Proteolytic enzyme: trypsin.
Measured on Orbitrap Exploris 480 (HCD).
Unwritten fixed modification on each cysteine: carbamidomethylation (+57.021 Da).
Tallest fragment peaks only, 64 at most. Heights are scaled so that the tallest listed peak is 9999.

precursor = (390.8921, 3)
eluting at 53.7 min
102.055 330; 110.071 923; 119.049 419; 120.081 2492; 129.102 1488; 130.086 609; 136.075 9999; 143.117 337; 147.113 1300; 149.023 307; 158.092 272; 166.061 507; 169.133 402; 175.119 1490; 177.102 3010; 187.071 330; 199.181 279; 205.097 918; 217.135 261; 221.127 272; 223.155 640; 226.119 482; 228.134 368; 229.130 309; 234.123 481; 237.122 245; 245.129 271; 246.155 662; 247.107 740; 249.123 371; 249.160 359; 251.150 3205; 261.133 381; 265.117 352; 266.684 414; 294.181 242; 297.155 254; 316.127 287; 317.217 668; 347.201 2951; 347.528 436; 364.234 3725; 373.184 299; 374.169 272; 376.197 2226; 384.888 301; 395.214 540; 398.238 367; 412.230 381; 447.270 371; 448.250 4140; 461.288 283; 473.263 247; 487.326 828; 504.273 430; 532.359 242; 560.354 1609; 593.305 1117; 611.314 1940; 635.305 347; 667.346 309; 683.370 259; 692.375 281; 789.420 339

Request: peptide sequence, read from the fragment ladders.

The neutral mass calculated from the precursor m/z 390.8921 and charge 3+ is 1169.654 Da.

Series: y; read from: C-terminus; start: water plus a proton (19.018):
y1 175.119: +156.101 = R
y2 246.155: +71.036 = A
y3 347.201: +101.046 = T
y4 448.250: +101.049 = T
y5 611.314: +163.064 = Y
What is left from the last y ion to MH+: 559.35 = an open gap

b series, N-terminal end first, starting from the mass of a proton (1.007):
b2 251.150: +250.143 = possibly H + L/I
b3 364.234: +113.084 = L/I
b4 461.288: +97.054 = P
b5 560.354: +99.066 = V

The steps fix {250.143}LPVYTTAR, where a mass stands for residues that they leave open. Mass does not tell L from I, so L stands for either.

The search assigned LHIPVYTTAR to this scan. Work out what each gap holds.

- LH: calculated 250.143, observed 250.143
Total: 1169.656 Da calculated, 1169.654 Da from the precursor.

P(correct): 99%
Ion assignments: 175.119 = y1, 246.155 = y2, 347.201 = y3, 448.250 = y4, 611.314 = y5, 251.150 = b2, 364.234 = b3, 461.288 = b4, 560.354 = b5, 158.092 = y1-NH3, 229.130 = y2-NH3, 593.305 = y5-H2O, 297.155 = y5-H2O(2+), 692.375 = y6-H2O, 789.420 = y7-H2O, 395.214 = y7-H2O(2+), 223.155 = a2, 532.359 = a5, 384.888 = precursor-H2O(3+), 237.122 = internal YT-CO, 247.107 = internal YT-H2O, 265.117 = internal YT, 447.270 = internal HIPV, 110.071 = imm H, 136.075 = imm Y